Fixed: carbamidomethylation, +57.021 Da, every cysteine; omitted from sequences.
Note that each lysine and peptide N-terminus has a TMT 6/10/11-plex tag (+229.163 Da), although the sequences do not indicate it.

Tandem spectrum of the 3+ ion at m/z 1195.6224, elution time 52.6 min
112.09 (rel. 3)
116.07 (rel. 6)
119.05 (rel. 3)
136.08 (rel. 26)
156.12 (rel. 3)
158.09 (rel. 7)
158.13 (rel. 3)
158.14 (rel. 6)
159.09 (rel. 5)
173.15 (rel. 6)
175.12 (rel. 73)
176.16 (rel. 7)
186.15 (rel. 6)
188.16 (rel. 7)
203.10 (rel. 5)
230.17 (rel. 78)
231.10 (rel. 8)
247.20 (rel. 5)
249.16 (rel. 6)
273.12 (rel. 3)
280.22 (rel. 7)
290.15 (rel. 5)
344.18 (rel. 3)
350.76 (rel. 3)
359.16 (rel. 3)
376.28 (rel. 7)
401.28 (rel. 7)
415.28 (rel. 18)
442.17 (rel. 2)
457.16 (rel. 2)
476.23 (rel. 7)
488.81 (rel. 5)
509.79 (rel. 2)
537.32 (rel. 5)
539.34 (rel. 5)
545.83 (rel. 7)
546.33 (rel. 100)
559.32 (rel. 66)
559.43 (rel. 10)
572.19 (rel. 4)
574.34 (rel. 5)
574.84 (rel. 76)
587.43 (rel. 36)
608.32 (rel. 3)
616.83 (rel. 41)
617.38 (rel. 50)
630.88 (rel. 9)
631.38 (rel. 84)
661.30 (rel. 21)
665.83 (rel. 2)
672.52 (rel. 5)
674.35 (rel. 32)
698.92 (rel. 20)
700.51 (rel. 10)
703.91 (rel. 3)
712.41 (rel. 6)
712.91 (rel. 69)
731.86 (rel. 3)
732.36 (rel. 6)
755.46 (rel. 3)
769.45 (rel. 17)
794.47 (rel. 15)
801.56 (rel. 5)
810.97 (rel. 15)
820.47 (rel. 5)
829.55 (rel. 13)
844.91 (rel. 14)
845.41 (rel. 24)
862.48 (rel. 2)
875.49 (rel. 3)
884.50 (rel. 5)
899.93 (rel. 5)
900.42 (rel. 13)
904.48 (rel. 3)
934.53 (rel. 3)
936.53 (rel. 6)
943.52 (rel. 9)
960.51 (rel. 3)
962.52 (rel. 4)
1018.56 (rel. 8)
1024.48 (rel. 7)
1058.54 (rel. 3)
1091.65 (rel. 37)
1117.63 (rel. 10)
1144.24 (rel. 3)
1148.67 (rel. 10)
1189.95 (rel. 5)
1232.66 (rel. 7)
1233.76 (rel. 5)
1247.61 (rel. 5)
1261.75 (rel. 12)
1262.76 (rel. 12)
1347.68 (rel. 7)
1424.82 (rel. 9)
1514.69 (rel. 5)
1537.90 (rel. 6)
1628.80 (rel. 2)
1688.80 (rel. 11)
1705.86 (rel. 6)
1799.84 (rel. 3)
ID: KLEFDGLYITEQPEDDDVKGQWDR picked at isotope +1
Estimated confidence: 0.65
Not ruled out: KLEFDGLYITEQ(+0.98)PEDDDVKGQWDR - 0.25
Deamidation and a 13C precursor both add about 1 Da.
From protein: Ryanodine receptor 1 (Ryr1, E9PZQ0) | Neutral mass: 3583.845 Da (M+1 peak)
Interpreted peaks under the best match: 546.33 (b5²⁺); 631.38 (b7²⁺); 230.17 (whole tag); 574.84 (b6²⁺); 175.12 (y1); 712.91 (b8²⁺); 559.32 (y7²⁺); 616.83 (y8²⁺); 1091.65 (b5); 587.43 (b1); 674.35 (y9²⁺); 136.08 (imm Y); 845.41 (y12²⁺ M+1); 661.30 (y5); 415.28 (b3²⁺); 769.45 (b9²⁺); 810.97 (b10-H2O²⁺); 844.91 (y12²⁺); 900.42 (y13-NH3²⁺); 829.55 (b3); 1262.76 (b7 M+1); 1261.75 (b7); 1688.80 (y12); 1117.63 (y7); 559.43 (a1); 700.51 (b2); 1148.67 (b6); 1424.82 (b8); 1018.56 (y6); 231.10 (TE internal); 476.23 (y3); 158.09 (y1-NH3); 1232.66 (y8); 1347.68 (y9); 1537.90 (b9); 732.36 (y10²⁺ M+1); 488.81 (b4²⁺); 1233.76 (a7); 159.09 (imm W); 290.15 (y2); 203.10 (TE-CO internal); 884.50 (b11²⁺); 537.32 (b5-H2O²⁺); 899.93 (y13-H2O²⁺); 672.52 (a2); 801.56 (a3); 572.19 (PEDDD internal); 273.12 (y2-NH3); 350.76 (b2²⁺); 112.09 (imm R-NH3); 875.49 (b11-H2O²⁺); 359.16 (TEQ internal); 344.18 (ITE internal); 703.91 (b8-H2O²⁺); 731.86 (y10²⁺); 1799.84 (y13-NH3); 608.32 (y8-NH3²⁺); 457.16 (PEDD internal); 665.83 (y9-NH3²⁺); 509.79 (y6²⁺)

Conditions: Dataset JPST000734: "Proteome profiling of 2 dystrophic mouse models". The sample was obtained from Mus musculus. Experimental condition: strain: C57BL/6 background; material: tibialis anterior muscle; health: mixed: healthy and Duchenne muscular dystrophy models; time: 16 weeks of age; multiplexed genotypes: wild type, mdx, mdx52 (3 mice each); fraction: IEF fraction 23. The protease used was trypsin. Mass spectrometer Q Exactive, fragmentation HCD.